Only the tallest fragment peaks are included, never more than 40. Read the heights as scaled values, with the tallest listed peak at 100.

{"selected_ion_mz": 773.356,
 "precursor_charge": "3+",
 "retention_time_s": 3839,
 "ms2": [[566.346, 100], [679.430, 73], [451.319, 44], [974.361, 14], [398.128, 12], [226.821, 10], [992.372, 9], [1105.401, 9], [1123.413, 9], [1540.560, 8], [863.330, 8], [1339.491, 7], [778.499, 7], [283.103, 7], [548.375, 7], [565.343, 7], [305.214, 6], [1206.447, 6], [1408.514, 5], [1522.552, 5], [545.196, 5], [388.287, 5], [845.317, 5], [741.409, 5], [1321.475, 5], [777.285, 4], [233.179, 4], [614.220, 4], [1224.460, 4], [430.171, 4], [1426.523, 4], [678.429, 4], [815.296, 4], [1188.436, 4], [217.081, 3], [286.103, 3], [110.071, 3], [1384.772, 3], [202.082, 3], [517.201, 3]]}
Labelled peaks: y1 = 451.319, y2 = 566.346, y3 = 679.430, y4 = 778.499, b7 = 863.330, b8 = 992.372, b9 = 1123.413, b10 = 1224.460, b11 = 1339.491, b12 = 1426.523, b13 = 1540.560, b3-H2O = 283.103, b4-H2O = 398.128, b5-H2O = 545.196, b7-H2O = 845.317, b8-H2O = 974.361, b9-H2O = 1105.401, b10-H2O = 1206.447, b11-H2O = 1321.475, b12-H2O = 1408.514, b13-H2O = 1522.552, int SN = 202.082, int TD = 217.081, int YHE = 430.171, imm(H) = 110.071, intact tag = 305.214
Ranked matches: {"EGNDFYHEMTDSNVIDK[TMTpro]": "99%"}
Modified residues: a TMTpro tag on K17; Elemental formula: C93[13C]7H149N23[15N]2O36S; Calculated mass: 2317.0493 Da; Precursor neutral mass: 2317.046 Da; Residues whose order the peaks leave open: E1-H7

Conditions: Digestion of the proteins employed trypsin. Data acquired on Orbitrap Fusion Lumos.